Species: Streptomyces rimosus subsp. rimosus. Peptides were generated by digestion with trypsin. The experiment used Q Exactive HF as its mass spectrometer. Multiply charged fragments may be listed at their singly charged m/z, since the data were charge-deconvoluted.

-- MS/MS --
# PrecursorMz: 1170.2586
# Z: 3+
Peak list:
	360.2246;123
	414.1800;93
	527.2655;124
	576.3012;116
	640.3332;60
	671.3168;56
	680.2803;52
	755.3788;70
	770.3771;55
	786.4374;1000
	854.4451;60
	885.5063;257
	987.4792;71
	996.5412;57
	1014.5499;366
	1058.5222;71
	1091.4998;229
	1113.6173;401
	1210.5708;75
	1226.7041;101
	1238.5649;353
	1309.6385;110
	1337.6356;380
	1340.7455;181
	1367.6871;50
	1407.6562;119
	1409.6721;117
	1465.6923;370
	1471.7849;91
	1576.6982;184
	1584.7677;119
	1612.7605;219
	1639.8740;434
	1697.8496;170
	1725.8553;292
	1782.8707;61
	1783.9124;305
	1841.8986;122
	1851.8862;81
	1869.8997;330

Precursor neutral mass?
In daltons, 3507.754, from (m/z − 1.00728) × 3.

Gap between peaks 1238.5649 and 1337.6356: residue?
The spacing comes out at 99.0707. That corresponds to valine (V), residue mass 99.0684.

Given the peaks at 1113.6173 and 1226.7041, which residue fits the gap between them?
Difference 113.0868, in line with leucine or isoleucine (L/I) (residue mass 113.0841).

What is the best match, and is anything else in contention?
NMYDRPSNLFVAGFIGSPAMNLVEVPITDGGVK (confident)

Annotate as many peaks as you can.
360.2246 (y4), 414.1800 (int. PAMN), 527.2655 (int. PAMNL), 576.3012 (y6), 680.2803 (b5), 786.4374 (y8), 885.5063 (y9), 996.5412 (y10-H2O), 1014.5499 (y10), 1091.4998 (b9), 1113.6173 (y11), 1210.5708 (a10), 1226.7041 (y12), 1238.5649 (b10), 1309.6385 (a11), 1337.6356 (b11), 1340.7455 (y13), 1465.6923 (b13), 1471.7849 (y14), 1584.7677 (a14), 1612.7605 (b14), 1639.8740 (y16), 1697.8496 (a15), 1725.8553 (b15), 1782.8707 (b16), 1841.8986 (a17), 1851.8862 (b17-H2O), 1869.8997 (b17)

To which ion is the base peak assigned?
The ion observed at m/z 786.4374 is y8. It represents the last 8 residues (PITDGGVK), charge 1+.